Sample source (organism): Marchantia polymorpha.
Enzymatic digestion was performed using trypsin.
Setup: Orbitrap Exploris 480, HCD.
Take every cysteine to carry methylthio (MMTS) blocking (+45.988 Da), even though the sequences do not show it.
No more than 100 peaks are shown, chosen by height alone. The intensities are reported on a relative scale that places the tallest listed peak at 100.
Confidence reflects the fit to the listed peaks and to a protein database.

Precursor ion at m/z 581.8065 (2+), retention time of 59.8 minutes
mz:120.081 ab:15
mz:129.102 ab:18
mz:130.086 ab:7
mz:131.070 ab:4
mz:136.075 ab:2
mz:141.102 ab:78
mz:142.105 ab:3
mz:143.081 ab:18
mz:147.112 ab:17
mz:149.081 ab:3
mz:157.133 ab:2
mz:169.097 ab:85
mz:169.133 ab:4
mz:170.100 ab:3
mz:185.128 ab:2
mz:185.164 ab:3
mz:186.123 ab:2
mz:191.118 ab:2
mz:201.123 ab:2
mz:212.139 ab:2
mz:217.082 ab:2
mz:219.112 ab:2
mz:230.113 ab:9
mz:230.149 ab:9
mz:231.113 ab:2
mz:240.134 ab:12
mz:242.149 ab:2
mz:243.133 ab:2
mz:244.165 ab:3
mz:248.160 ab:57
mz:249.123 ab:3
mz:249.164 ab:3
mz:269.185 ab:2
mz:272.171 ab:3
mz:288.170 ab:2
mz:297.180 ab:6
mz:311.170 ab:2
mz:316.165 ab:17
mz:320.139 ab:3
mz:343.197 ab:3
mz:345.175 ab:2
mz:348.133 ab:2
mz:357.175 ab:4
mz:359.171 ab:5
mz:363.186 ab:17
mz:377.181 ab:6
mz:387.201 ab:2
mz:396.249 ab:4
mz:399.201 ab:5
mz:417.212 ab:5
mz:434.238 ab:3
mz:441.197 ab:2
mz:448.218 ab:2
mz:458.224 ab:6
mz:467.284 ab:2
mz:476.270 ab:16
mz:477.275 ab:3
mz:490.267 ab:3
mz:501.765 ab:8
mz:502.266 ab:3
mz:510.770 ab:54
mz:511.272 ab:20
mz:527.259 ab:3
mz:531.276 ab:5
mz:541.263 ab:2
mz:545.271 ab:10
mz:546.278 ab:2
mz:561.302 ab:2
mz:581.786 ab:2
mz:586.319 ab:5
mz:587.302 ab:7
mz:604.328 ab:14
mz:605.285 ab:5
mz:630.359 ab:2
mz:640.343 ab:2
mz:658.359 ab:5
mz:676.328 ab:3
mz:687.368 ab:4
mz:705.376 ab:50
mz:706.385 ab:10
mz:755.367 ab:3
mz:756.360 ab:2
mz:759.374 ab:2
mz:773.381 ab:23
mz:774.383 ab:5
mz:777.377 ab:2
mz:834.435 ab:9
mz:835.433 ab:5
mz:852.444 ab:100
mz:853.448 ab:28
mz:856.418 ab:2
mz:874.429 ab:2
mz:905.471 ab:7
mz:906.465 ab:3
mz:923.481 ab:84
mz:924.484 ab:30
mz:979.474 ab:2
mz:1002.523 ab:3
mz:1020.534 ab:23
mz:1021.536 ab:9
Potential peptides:
1. AAPAFTQLDTK, 99%
Modified residues: none
Monoisotopic mass: 1161.6030 Da
Explained intensity: 87%
Bond coverage: 9 of 10
Organism: Marchantia polymorpha
Neutral mass: 1161.598 Da
Residues whose order the peaks leave open: none
Peaks accounted for: 120.081 Imm-F, 129.102 y1-H2O+, 130.086 y1-NH3+, 141.102 AP-CO internal, 142.105 AP-CO internal 13C, 143.081 b2+, 147.112 y1+, 169.097 AP internal, 170.100 AP internal 13C, 191.118 AF-CO internal, 212.139 a3+, 217.082 DT internal, 219.112 AF internal, 230.113 TQ internal, 230.149 y2-H2O+, 231.113 FT-H2O internal, 240.134 b3+, 242.149 QL internal, 248.160 y2+, 249.123 FT internal, 249.164 y2+ 13C, 311.170 b4+, 316.165 PAF internal, 343.197 TQL internal, 345.175 y3-H2O+, 357.175 QLD internal, 359.171 FTQ-H2O internal, 363.186 y3+, 377.181 FTQ internal, 387.201 APAF internal, 417.212 PAFT internal, 448.218 AFTQ internal, 458.224 TQLD internal, 476.270 y4+, 477.275 y4+ 13C, 490.267 FTQL internal, 501.765 y9-H2O++, 502.266 y9-H2O++ 13C, 510.770 y9++, 511.272 y9++ 13C, 545.271 PAFTQ internal, 546.278 PAFTQ internal 13C, 586.319 y5-H2O+, 587.302 y5-NH3+, 604.328 y5+, 658.359 PAFTQL internal, 687.368 y6-H2O+, 705.376 y6+, 706.385 y6+ 13C, 834.435 y7-H2O+, 835.433 y7-H2O+ 13C, 852.444 y7+, 853.448 y7+ 13C, 905.471 y8-H2O+, 923.481 y8+, 924.484 y8+ 13C, 1002.523 y9-H2O+, 1020.534 y9+, 1021.536 y9+ 13C